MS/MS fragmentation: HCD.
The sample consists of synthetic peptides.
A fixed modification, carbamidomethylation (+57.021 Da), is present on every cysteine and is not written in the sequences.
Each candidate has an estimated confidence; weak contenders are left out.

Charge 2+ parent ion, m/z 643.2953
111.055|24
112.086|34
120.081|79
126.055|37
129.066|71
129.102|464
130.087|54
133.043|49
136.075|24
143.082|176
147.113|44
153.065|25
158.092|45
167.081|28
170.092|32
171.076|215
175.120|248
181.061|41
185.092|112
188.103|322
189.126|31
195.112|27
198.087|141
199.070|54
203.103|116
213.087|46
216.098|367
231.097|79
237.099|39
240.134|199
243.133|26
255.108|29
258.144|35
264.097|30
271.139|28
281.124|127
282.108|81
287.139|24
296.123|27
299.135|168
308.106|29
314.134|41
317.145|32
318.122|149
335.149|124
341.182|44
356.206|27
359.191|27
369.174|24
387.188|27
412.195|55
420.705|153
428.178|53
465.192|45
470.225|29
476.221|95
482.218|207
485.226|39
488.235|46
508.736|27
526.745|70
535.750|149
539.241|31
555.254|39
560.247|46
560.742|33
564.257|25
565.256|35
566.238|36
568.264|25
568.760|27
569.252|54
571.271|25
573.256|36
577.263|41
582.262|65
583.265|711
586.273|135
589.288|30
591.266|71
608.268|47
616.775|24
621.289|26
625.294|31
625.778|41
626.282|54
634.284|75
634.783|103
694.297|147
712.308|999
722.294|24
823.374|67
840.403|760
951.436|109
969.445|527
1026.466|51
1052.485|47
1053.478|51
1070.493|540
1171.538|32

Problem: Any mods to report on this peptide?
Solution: No.

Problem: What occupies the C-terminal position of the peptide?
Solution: Arginine, symbol R.

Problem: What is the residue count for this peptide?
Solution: Residues: 10.

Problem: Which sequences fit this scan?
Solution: NTTEKETFCR
Estimated confidence: 99%

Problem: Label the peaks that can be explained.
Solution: 712.308 [y5+]; 840.403 [y6+]; 583.265 [y4+]; 1070.493 [y8+]; 969.445 [y7+]; 216.098 [b2+]; 188.103 [a2+]; 175.120 [y1+]; 482.218 [y3+]; 240.134 [int EK-H2O]; 299.135 [b3-H2O+]; 420.705 [y6++]; 535.750 [y8++]; 318.122 [y2-NH3+]; 694.297 [y5-H2O+]; 198.087 [b2-H2O+]; 586.273 [y9++]; 335.149 [y2+]; 203.103 [int TT]; 185.092 [int TT-H2O]; 951.436 [b8+]; 634.783 [precursor-NH3++]; 476.221 [b8++]; 120.081 [F immonium]; 231.097 [int TE]; 634.284 [precursor-H2O++]; 526.745 [y8-H2O++]; 823.374 [y6-NH3+]; 412.195 [y6-NH3++]; 199.070 [b2-NH3+]; 428.178 [b4-H2O+]; 133.043 [C(cam) immonium]; 1052.485 [y8-H2O+]; 213.087 [int TE-H2O]; 488.235 [int TEKE]; 158.092 [y1-NH3+]; 465.192 [y3-NH3+]; 341.182 [int TEK-H2O]; 577.263 [y9-H2O++]; 485.226 [y7++]; 566.238 [y4-NH3+]; 258.144 [int EK]; 565.256 [y4-H2O+]; 112.086 [R-NH3 immonium]; 1171.538 [y9+]; 317.145 [b3+]; 308.106 [int FC]; 387.188 [int EKE]; 359.191 [int TEK]; 369.174 [int EKE-H2O]

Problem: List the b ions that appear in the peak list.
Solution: b2, b3 and b8.

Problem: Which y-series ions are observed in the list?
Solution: y1, y2, y3, y4, y5, y6, y7, y8 and y9.